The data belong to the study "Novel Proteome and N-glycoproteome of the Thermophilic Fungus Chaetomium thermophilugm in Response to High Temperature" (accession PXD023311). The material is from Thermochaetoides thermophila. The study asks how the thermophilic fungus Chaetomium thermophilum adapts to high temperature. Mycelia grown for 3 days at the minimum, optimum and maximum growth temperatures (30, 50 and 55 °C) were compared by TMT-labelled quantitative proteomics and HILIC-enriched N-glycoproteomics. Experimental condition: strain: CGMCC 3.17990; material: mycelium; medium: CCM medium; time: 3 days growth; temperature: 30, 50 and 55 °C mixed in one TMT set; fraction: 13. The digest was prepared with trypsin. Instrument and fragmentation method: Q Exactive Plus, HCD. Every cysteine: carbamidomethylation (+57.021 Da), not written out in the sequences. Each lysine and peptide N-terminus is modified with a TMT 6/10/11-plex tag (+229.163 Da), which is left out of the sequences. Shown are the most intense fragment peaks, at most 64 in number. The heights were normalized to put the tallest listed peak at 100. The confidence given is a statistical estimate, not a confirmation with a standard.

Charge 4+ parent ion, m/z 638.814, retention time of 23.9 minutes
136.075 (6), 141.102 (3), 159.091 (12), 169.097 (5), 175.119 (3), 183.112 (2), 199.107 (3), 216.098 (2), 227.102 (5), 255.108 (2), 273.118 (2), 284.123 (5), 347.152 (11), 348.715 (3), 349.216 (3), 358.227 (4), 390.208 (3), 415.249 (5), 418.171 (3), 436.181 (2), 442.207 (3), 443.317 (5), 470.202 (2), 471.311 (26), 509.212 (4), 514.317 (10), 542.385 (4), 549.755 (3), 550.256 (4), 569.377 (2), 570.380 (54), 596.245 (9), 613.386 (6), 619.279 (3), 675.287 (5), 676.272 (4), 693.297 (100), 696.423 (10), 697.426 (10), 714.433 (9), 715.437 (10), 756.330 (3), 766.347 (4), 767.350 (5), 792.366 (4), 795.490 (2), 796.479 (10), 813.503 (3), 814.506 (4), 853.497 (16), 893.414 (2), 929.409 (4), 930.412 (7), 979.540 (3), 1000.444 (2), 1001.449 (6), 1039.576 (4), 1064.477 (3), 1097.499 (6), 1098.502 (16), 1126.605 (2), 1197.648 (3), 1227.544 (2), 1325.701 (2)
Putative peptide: AGIVPEGWSAQYGNTVPSSCSR, high
Chemical formula: C107[13C]4H171N30[15N]O36S
Calculated mass: 2551.2328 Da
Cleavages seen: 16 of 21
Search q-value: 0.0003
Order not shown by the fragments: A1-G2, P5-E6, G13-N14, S19-S21
Assignments: 175.12 (y1), 509.21 (y4), 255.11 (y4++), 596.25 (y5), 693.30 (y6), 347.15 (y6++), 792.37 (y7), 893.41 (y8), 1064.48 (y10), 1227.54 (y11), 358.23 (b2), 471.31 (b3), 570.38 (b4), 796.48 (b6), 853.50 (b7), 1039.58 (b8), 1126.61 (b9), 1197.65 (b10), 1325.70 (b11), 675.29 (y6-H2O), 676.27 (y6-NH3), 443.32 (a3), 542.39 (a4), 199.11 (internal PE-CO), 216.10 (internal NT), 227.10 (internal PE), 273.12 (internal GNT), 284.12 (internal PEG), 436.18 (internal YGNT), 470.20 (internal PEGW), 136.08 (Imm-Y), 159.09 (Imm-W)